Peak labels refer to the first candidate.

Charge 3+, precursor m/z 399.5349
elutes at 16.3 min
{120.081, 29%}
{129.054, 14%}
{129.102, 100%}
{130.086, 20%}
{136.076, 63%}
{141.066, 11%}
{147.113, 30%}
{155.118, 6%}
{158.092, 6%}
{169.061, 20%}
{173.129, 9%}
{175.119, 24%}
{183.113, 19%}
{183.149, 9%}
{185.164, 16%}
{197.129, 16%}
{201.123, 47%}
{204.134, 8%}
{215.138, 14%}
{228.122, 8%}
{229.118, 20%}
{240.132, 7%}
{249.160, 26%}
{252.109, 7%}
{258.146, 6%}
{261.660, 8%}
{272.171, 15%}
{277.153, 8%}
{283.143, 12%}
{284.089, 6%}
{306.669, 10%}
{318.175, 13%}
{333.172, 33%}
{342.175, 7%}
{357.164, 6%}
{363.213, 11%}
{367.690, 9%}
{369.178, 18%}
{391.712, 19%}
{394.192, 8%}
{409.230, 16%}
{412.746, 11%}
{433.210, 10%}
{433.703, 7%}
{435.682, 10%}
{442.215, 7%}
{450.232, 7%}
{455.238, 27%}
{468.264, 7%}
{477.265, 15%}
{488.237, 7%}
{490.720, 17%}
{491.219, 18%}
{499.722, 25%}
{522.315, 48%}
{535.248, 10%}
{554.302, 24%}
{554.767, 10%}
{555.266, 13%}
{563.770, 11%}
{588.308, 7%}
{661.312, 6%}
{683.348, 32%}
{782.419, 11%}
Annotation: y1-H2O = 129.102, y1-NH3 = 130.086, y1 = 147.113, b2-H2O = 169.061, y2 = 204.134, y4(2+) = 228.122, b3-H2O = 284.089, y3 = 318.175, y6-H2O(2+) = 333.172, y6(2+) = 342.175, y7(2+) = 391.712, y4 = 455.238, b9-H2O(2+) = 488.237, y5 = 554.302, y6 = 683.348, y7 = 782.419
Likeliest peptide: EGDLVEVHNGK (0.99)
Modified residues: none | Molecular formula: C50H81N15O19 | Theoretical neutral mass: 1195.5833 Da | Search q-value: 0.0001 | Precursor neutral mass: 1195.583 Da

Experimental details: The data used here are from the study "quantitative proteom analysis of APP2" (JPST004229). The specimen is from Arabidopsis thaliana. The study examines how Rubisco large subunit (RbcL) in Arabidopsis is processed at its N-terminus by chloroplast aminopeptidases (MetAP1C, AMPP2) and the acetyltransferase GNAT7. It asks how disrupting this pathway affects Rubisco assembly, stimulation and stability. This dataset is a quantitative proteome analysis related to AMPP2. Proteolytic enzyme: trypsin. Peptides were fragmented with HCD and the spectra were recorded on Orbitrap Exploris 480.